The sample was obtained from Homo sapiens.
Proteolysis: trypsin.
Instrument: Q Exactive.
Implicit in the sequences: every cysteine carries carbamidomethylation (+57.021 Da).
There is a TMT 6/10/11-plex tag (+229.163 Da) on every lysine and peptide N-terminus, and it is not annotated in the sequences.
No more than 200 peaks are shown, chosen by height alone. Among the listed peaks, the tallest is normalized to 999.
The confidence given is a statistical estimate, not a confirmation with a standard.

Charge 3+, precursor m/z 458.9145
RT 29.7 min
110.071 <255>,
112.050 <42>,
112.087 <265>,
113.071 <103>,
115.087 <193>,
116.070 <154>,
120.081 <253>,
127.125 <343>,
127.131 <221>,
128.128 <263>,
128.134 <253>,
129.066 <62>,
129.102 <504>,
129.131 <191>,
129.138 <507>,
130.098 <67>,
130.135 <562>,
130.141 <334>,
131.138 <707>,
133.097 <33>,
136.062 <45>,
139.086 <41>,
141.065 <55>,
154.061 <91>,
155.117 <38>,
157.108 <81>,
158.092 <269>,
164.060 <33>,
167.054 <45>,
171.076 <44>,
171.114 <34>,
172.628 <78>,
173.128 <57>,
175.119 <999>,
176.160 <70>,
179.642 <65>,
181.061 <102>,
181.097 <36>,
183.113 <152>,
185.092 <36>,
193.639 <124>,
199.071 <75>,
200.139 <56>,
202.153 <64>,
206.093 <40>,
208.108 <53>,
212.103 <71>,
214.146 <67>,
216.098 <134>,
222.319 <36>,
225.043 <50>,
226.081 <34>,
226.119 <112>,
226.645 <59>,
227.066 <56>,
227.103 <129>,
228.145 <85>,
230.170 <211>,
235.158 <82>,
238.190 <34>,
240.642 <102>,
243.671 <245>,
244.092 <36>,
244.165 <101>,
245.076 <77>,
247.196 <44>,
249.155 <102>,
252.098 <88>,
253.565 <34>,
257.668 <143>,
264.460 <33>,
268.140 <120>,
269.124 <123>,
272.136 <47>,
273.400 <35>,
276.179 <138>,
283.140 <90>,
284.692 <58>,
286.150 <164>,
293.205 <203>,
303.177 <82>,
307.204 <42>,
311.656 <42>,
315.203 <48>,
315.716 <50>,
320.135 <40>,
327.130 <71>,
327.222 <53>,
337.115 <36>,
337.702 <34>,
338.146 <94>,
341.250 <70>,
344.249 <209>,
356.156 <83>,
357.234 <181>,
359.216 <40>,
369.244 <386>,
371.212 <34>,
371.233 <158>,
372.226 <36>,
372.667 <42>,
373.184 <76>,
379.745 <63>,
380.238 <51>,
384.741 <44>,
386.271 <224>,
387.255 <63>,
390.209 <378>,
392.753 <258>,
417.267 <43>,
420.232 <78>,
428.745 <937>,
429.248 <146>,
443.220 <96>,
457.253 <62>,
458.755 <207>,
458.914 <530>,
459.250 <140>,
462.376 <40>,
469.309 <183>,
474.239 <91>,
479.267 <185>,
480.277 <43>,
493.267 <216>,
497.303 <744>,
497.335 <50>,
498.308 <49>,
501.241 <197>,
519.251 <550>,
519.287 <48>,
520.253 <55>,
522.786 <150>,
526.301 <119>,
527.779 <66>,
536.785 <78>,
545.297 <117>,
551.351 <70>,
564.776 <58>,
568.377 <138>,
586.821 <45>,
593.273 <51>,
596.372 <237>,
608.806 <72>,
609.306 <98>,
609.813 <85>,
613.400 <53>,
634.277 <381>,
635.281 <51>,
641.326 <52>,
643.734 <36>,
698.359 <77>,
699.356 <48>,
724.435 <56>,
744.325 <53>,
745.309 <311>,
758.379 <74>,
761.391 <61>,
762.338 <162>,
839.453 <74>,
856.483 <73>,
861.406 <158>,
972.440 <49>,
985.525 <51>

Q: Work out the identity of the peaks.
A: 175.119 (y1); 303.177 (y2); 390.209 (y3); 519.251 (y4); 634.277 (y5); 762.338 (y6); 861.406 (y7); 386.271 (b1); 193.639 (b1^2); 257.668 (b2^2); 613.400 (b3); 307.204 (b3^2); 371.233 (b4^2); 856.483 (b5); 428.745 (b5^2); 985.525 (b6); 493.267 (b6^2); 536.785 (b7^2); 157.108 (y1-H2O); 158.092 (y1-NH3); 286.150 (y2-NH3); 373.184 (y3-NH3); 501.241 (y4-H2O); 744.325 (y6-H2O); 745.309 (y6-NH3); 372.667 (y6-H2O^2); 972.440 (y8-NH3); 497.303 (b2-NH3); 249.155 (b2-NH3^2); 596.372 (b3-NH3); 724.435 (b4-NH3); 839.453 (b5-NH3); 420.232 (b5-NH3^2); 527.779 (b7-H2O^2); 458.914 (prec^3); 216.098 (int. SQ); 227.066 (int. DE-H2O); 244.092 (int. QD); 245.076 (int. DE); 112.087 (Imm-R-NH3); 230.170 (whole tag); 127.125 (reporter ion); 127.131 (reporter ion); 128.128 (reporter ion); 128.134 (reporter ion); 129.131 (reporter ion); 129.138 (reporter ion); 130.135 (reporter ion); 130.141 (reporter ion); 131.138 (reporter ion); 429.248 (b5^2 iso1); 459.250 (prec^3 iso1); 498.308 (b2-NH3 iso1); 520.253 (y4 iso1); 635.281 (y5 iso1)

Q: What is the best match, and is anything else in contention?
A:
- RQVQDESQR (secure, 99%)

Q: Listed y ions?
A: y1, y2, y3, y4, y5, y6 and y7.